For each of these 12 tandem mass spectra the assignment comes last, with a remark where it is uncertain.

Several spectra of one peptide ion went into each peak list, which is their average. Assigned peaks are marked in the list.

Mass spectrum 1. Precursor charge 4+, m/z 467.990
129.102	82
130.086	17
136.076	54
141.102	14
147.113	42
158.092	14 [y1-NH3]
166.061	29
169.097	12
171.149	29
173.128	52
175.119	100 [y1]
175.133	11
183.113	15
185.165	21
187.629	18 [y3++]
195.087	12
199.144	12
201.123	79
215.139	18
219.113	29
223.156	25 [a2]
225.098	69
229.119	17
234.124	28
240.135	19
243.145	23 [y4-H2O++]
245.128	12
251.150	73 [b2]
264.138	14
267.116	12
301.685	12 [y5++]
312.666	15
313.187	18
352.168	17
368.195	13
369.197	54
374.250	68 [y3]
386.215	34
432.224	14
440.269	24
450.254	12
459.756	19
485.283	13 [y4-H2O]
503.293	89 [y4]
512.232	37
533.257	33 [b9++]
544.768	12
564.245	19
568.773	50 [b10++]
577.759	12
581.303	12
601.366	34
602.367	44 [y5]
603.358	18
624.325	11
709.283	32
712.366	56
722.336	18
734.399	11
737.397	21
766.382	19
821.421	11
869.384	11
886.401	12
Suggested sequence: LHQNASREEAMVEAKR (good)
Protein: Glutathione import ATP-binding protein GsiA (gsiA, P75796)
Protein positions: 133-148
Order not shown by the fragments: L1-H2, Q3-E9, A14-K15

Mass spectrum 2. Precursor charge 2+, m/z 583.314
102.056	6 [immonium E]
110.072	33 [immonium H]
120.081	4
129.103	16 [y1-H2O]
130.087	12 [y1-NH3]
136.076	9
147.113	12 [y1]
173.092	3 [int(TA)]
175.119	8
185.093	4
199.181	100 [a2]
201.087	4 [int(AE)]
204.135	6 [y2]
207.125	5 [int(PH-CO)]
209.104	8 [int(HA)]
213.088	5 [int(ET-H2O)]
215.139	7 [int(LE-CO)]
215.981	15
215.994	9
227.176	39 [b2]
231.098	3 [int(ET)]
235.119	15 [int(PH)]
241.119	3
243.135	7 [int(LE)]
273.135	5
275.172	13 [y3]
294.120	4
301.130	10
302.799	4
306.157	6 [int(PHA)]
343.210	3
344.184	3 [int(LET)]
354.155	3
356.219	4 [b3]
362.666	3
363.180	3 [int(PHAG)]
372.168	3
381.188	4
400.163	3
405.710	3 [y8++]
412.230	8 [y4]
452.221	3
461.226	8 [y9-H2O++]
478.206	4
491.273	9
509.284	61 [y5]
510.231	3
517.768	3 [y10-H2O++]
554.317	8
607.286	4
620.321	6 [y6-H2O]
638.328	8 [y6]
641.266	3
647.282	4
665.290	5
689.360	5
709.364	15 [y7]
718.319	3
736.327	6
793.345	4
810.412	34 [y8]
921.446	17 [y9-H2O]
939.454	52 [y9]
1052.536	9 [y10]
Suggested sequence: LLETAEPHAGK (firm)
Order not shown by the fragments: none

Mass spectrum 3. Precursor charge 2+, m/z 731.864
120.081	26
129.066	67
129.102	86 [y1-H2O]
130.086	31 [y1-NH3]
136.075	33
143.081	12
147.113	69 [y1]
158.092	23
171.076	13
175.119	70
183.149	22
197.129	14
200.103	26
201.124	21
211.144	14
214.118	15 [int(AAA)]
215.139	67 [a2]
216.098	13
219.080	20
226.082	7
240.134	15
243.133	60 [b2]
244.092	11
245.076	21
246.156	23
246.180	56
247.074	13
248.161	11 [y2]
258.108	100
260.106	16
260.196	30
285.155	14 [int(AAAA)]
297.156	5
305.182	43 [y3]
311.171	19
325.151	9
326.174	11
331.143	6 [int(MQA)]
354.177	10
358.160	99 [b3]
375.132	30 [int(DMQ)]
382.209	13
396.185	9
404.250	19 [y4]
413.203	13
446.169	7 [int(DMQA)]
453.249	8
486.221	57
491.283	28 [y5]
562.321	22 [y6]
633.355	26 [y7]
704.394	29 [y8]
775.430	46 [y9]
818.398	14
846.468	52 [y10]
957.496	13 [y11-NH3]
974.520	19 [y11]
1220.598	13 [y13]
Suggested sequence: LEDMQAAAAASVGTK (firm)
Order not shown by the fragments: L1-E2

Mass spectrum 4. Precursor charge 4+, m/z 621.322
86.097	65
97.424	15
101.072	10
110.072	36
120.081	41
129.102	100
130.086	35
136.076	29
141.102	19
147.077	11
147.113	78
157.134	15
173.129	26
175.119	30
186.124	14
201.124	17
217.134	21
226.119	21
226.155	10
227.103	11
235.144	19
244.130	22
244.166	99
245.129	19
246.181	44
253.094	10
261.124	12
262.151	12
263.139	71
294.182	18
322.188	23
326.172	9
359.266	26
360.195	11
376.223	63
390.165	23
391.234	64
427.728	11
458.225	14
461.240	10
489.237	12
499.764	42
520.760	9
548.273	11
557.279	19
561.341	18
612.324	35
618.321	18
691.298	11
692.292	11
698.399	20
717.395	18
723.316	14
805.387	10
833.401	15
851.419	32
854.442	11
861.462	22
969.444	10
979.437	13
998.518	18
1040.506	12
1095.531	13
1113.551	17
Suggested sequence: unknown

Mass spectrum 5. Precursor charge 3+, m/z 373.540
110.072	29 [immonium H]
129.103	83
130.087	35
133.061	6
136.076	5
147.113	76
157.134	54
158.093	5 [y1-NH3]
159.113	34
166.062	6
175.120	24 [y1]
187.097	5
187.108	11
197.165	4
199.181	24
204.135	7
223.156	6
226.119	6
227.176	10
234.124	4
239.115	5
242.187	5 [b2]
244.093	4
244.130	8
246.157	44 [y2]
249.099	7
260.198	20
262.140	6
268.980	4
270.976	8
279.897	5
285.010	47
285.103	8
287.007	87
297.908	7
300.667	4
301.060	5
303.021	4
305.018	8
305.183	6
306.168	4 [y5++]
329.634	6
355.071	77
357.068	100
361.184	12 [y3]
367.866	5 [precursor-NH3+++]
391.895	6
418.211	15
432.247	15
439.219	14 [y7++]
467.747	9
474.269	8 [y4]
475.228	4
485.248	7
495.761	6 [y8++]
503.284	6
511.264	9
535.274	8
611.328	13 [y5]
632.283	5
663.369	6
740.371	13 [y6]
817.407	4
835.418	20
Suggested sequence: KLHEHIDAR (firm)
Order not shown by the fragments: none

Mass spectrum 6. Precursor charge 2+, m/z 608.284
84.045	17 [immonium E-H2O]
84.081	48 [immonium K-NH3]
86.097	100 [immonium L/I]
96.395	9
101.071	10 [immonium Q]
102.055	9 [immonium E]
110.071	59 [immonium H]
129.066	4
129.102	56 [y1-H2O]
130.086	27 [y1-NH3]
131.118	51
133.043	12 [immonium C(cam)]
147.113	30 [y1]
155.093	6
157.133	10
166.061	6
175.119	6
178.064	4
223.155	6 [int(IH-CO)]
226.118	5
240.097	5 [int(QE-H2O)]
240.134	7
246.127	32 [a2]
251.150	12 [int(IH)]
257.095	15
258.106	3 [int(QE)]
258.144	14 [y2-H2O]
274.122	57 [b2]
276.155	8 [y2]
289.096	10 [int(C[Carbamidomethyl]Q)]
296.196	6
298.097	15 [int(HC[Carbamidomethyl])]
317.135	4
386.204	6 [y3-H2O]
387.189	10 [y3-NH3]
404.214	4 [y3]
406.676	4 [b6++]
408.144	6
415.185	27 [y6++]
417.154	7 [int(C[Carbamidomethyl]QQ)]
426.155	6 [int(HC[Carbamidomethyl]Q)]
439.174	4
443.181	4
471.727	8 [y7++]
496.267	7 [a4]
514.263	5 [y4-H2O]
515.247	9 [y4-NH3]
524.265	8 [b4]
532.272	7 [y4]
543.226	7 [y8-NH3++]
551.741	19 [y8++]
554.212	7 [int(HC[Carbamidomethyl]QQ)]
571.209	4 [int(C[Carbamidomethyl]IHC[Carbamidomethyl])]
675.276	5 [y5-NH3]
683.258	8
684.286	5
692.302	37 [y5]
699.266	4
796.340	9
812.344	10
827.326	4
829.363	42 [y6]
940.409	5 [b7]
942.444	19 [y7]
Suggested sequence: LC[Carbamidomethyl]IHC[Carbamidomethyl]QQEK (firm)
Protein: Uncharacterized protein YbiI (ybiI, P41039)
Protein positions: 59-67
Order not shown by the fragments: none

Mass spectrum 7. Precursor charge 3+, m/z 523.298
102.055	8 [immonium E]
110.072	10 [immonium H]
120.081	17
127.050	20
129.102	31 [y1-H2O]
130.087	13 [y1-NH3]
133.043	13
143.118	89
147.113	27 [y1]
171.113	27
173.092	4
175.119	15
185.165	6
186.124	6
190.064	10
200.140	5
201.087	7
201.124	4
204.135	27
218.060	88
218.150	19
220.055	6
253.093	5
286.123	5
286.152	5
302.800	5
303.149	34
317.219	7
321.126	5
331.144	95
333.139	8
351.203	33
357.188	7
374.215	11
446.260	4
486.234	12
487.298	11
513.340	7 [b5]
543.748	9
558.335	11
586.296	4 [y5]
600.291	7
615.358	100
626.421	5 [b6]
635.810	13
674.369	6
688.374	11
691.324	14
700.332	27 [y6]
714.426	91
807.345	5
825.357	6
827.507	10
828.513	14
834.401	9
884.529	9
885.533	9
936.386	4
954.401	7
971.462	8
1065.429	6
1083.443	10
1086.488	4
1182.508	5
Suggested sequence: KLASLIEINSTNHK (good)
Order not shown by the fragments: K1-L5, E7-I8, S10-H13

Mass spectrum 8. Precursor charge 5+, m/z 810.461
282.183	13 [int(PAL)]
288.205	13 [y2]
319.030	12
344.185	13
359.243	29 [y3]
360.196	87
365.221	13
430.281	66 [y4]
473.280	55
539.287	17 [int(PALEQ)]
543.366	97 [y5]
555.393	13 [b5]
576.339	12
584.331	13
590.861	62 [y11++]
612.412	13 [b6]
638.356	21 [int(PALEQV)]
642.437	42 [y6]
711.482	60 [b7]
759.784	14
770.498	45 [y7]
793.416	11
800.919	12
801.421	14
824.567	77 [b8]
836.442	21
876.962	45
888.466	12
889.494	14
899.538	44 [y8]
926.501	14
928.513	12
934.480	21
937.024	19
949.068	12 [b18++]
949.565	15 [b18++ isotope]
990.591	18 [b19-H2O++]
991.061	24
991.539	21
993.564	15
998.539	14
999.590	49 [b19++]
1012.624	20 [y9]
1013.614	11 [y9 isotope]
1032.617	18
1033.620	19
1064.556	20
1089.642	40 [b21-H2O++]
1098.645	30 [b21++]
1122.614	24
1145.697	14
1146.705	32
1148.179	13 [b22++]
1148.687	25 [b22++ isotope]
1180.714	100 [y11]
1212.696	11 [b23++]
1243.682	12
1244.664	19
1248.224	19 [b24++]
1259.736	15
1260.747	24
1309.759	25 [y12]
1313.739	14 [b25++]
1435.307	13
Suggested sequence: KLTLVGVIPESLEPHIGLTPTVEAMIEPALEQVLAALR (firm)
Protein: Hydrogenase 2 maturation protease (hybD, P37182)
Protein positions: 113-150
Order not shown by the fragments: K1-V5, P9-L18, P20-T21, P28-A29, L37-R38

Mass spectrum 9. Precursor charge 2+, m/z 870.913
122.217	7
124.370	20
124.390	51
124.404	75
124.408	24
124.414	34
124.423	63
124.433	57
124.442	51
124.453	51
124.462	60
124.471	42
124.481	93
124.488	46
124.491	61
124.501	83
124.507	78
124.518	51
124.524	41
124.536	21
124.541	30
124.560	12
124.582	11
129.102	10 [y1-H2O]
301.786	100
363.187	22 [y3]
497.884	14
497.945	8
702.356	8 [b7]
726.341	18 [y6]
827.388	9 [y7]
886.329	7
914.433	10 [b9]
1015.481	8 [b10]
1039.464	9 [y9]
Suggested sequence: KPAGNFSPDTPHESEK (good)
Protein: Uncharacterized protein YfhG (yfhG, P0AD44)
Protein positions: 209-224
Order not shown by the fragments: K1-S7, P8-D9, P11-E13, S14-K16

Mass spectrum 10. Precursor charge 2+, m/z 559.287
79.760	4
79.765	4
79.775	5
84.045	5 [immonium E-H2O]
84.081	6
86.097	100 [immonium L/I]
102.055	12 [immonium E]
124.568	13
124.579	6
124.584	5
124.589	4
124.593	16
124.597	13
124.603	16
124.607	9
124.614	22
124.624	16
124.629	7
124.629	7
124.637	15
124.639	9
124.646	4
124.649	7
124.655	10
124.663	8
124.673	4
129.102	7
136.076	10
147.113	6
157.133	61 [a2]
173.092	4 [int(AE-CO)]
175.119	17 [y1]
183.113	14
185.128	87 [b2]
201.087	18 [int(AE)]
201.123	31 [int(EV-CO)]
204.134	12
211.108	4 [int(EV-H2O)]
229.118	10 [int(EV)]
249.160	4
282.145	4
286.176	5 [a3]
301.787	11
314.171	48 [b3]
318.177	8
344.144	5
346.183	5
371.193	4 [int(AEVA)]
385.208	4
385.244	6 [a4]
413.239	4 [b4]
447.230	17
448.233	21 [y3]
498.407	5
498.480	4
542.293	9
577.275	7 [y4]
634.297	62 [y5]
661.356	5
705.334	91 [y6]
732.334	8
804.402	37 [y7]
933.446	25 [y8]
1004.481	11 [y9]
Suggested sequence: LAEVAGEC[Carbamidomethyl]LR (firm)
Protein: Plasmid-derived single-stranded DNA-binding protein (ssbF, P18310)
Protein positions: 64-73
Order not shown by the fragments: C8-L9

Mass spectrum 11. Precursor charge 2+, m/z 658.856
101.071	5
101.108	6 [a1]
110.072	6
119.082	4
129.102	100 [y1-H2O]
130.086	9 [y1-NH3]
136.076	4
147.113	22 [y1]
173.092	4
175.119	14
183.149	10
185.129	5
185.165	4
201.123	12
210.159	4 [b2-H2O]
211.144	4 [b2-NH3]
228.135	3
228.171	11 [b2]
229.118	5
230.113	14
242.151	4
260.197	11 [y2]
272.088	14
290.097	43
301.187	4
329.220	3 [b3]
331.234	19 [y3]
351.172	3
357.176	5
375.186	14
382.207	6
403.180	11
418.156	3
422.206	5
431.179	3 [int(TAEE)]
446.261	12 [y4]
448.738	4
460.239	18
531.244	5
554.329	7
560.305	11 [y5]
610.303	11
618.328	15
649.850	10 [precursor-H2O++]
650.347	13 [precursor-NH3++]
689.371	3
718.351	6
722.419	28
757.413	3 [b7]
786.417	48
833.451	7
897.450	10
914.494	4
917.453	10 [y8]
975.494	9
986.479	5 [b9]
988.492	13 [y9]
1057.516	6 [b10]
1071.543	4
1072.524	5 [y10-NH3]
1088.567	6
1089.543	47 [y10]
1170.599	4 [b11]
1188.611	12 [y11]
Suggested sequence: KVTAEEVNN[Deamidated]ALK (firm)
Order not shown by the fragments: E5-V7

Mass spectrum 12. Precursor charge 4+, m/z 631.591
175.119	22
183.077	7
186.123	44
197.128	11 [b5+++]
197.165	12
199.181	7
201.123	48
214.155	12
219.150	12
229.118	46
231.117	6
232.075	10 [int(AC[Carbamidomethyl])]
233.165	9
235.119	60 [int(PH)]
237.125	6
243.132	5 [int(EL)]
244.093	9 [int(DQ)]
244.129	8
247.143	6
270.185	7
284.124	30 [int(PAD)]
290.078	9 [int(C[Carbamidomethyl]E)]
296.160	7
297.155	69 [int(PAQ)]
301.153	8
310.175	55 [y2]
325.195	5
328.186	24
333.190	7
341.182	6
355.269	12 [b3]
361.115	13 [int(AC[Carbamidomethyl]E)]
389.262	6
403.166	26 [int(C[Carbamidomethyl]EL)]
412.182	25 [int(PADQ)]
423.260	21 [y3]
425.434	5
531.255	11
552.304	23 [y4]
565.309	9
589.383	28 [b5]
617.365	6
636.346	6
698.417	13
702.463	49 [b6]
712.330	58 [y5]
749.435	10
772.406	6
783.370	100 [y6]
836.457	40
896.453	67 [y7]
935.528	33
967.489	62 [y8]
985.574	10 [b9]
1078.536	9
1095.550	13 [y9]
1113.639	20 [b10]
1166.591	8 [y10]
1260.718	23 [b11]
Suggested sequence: KLLPHIPADQFPAQALAC[Carbamidomethyl]ELYK (firm)
Protein: Tryptophanase (tnaA, P0A853)
Protein positions: 366-387
Order not shown by the fragments: K1-L3, P4-H5, P7-D9, Y21-K22

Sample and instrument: Sampled organism(s): Escherichia coli. Fragmentation mode: HCD.